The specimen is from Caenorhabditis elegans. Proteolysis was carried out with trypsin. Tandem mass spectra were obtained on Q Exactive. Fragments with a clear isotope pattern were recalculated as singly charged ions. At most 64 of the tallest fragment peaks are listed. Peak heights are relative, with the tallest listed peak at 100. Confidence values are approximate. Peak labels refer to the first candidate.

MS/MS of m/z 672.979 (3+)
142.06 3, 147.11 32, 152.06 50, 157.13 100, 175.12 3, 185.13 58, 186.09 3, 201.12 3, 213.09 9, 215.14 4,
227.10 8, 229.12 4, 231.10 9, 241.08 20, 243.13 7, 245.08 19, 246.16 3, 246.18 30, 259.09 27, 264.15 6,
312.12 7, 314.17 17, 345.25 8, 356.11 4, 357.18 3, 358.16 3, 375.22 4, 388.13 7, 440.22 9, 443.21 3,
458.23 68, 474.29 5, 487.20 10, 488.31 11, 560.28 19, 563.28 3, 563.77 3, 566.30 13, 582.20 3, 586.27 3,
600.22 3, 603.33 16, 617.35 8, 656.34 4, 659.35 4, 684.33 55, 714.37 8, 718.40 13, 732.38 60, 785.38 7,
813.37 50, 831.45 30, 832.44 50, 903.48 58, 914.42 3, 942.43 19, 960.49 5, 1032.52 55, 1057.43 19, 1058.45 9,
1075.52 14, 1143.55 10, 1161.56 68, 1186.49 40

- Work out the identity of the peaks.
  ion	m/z
y1	147.11
y2	246.18
y3	345.25
y4	474.29
y5	603.33
y6	732.38
y7	831.45
y8	960.49
y9	1075.52
b3	357.18
b4	458.23
b6	684.33
b7	813.37
b8	942.43
b9	1057.43
b10	1186.49
y6-H2O	714.37
b4-H2O	440.22
a6	656.34
a7	785.38
a8	914.42
internal-EVE	358.16
internal-EEE	388.13
internal-EVEE	487.20
internal-PEEED	600.22

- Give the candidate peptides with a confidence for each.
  {"RAETPEEEDEVEEEVVK": 0.99}

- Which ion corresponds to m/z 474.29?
  The peak at m/z 474.29 is y4: the last 4 residues (EVVK), charge 1+.

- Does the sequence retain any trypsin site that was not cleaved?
  Yes; the enzyme missed 1, after R1.

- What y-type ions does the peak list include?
  y1, y2, y3, y4, y5, y6, y7, y8 and y9.

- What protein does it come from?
  Chromo domain-containing protein (cec-5, Q19973), residues 271 to 287.